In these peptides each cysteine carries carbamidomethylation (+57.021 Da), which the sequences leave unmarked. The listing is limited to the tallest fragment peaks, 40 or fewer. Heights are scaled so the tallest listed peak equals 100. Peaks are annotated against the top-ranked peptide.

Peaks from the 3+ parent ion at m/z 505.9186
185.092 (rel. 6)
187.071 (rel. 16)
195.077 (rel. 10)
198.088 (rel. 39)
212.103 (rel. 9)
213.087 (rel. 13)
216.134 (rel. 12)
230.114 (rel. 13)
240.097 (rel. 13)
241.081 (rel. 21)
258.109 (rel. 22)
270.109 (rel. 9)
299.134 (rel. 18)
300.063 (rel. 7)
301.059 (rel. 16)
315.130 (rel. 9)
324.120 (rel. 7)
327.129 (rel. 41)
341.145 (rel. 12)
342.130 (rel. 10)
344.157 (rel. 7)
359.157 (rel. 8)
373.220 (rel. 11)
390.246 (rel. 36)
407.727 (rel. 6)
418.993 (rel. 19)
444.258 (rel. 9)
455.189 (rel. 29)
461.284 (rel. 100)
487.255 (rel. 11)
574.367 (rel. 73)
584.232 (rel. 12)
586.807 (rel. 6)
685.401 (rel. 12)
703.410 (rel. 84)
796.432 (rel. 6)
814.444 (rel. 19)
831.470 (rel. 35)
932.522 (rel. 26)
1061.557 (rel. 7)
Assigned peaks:
  390.246 y3
  461.284 y4
  574.367 y5
  703.410 y6
  831.470 y7
  932.522 y8
  1061.557 y9
  198.088 b3
  327.129 b4
  455.189 b5
  584.232 b6
  373.220 y3-NH3
  444.258 y4-NH3
  685.401 y6-H2O
  814.444 y7-NH3
  407.727 y7-NH3(2+)
  299.134 a4
  187.071 GE internal
  212.103 TQ-H2O internal
  216.134 SK internal
  230.114 TQ internal
  240.097 EQ-H2O internal
  258.109 EQ internal
  315.130 GEQ internal
  341.145 QET-H2O internal
  359.157 QET internal
ID: (+26)-GGGEQETQELASKR - good
Theoretical neutral mass: 1514.7325 Da
Intensity explained: 82%
Bond coverage: 9 of 13
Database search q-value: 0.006
Taxon: Homo sapiens
Observed mass: 1514.734 Da
Order not shown by the fragments: G1-G3, S12-R14

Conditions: The biological source of the sample is Homo sapiens. For digestion, trypsin was used. Mass spectrometer used: Q Exactive. Peaks come from MaxQuant's processed lists, in which most multiply charged fragments are given as 1+.